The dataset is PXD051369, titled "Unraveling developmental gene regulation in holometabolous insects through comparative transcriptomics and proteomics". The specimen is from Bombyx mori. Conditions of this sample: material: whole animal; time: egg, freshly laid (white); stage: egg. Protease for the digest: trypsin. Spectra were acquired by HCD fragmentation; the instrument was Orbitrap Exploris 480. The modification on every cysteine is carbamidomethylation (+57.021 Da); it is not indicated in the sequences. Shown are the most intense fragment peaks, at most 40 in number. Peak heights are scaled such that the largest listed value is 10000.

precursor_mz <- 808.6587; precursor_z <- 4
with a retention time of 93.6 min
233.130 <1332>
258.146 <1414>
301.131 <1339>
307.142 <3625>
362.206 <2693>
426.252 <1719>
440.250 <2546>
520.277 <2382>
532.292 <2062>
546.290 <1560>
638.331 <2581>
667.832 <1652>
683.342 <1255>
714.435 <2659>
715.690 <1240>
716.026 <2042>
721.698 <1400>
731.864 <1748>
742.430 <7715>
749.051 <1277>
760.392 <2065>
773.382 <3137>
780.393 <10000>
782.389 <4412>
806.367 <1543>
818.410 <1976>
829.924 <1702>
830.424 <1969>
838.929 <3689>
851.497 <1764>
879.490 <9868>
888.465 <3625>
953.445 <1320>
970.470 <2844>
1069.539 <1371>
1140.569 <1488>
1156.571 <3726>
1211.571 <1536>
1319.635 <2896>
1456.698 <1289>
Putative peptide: FRVEPLHPDQDQTLVHYSVW(+3.99)PYSASQK
How sure: 0.90
Elemental formula: C147H215N39O44 | Precursor error: +8.4 ppm | Bonds covered: 17 of 26 | Observed mass: 3230.606 Da | Stretches of unproven order: F1-E4, P5-L6, P8-D9, Q10-D11, S23-A24, S25-K27
Peak annotations: y3 at 362.21, y5 at 520.28, y6 at 683.34, y7 at 780.39, y8 at 970.47, y9 at 1069.54, y10 at 1156.57, y11 at 1319.64, y12 at 1456.70, b4 at 532.29, b6 at 742.43, b7 at 879.49, b7²⁺ at 440.25, b9²⁺ at 546.29, b11²⁺ at 667.83, b12²⁺ at 731.86, b13²⁺ at 782.39, b14²⁺ at 838.93, b15²⁺ at 888.47, b16³⁺ at 638.33, b18³⁺ at 721.70, y2-NH3 at 258.15, y8-NH3 at 953.45, b13-H2O²⁺ at 773.38, b14-H2O²⁺ at 829.92, b14-NH3²⁺ at 830.42, a6 at 714.44, a7 at 851.50, HY internal at 301.13